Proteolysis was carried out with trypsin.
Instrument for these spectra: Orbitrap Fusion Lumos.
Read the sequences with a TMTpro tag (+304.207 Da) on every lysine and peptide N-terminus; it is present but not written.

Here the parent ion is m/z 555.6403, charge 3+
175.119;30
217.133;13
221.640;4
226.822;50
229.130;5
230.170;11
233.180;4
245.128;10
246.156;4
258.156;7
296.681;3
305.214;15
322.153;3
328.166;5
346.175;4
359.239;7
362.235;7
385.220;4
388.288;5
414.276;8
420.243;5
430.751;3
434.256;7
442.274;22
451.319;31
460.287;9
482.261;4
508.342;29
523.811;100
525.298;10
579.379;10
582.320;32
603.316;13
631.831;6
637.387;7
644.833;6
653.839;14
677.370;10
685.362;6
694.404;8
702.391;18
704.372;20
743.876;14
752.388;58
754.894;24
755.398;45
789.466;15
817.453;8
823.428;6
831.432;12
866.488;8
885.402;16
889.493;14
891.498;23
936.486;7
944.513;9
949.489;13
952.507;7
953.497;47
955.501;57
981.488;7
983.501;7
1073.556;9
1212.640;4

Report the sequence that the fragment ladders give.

A precursor at m/z 555.6403 with charge 3+ means a neutral mass of 1663.899 Da.

y-ion series, C-terminus onward, starting at 19.018 (water plus a proton):
y1 175.119: +156.101 = R
y2 246.156: +71.037 = A
y3 359.239: +113.083 = L/I
y4 460.287: +101.048 = T
y6 702.391: +242.104 = possibly N + Q (order not shown)
y7 831.432: +129.041 = E
y8 944.513: +113.081 = L/I
y9 1073.556: +129.043 = E
Spacing between the final y ion and MH+: 591.35 = possibly M + R, or T + W, after taking off the terminal +304.21 (order not shown)

Putting the steps together: {591.35}ELE{242.104}TLAR. This is not a full sequence. Read L as L or I.

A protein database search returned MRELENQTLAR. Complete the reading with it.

The gap of 591.35 is [TMTpro]-MR, calculated 591.349.
The gap of 242.104 is NQ, calculated 242.102.
Calculated mass 1663.900 Da; observed 1663.899 Da.

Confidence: very strong
Fragment annotation:
y_1	175.119
y_4-H2O^2	221.640
y_2-NH3	229.130
y_2	246.156
b_2^2	296.681
cleaved tag	305.214
y_3	359.239
y_4-H2O	442.274
y_4	460.287
b_5^2	482.261
b_7^2	603.316
b_8-H2O^2	644.833
b_8^2	653.839
y_6-NH3	685.362
y_6	702.391
b_3-NH3	704.372
b_4-NH3	817.453
y_7	831.432
y_8	944.513
y_9	1073.556
y_10-NH3	1212.640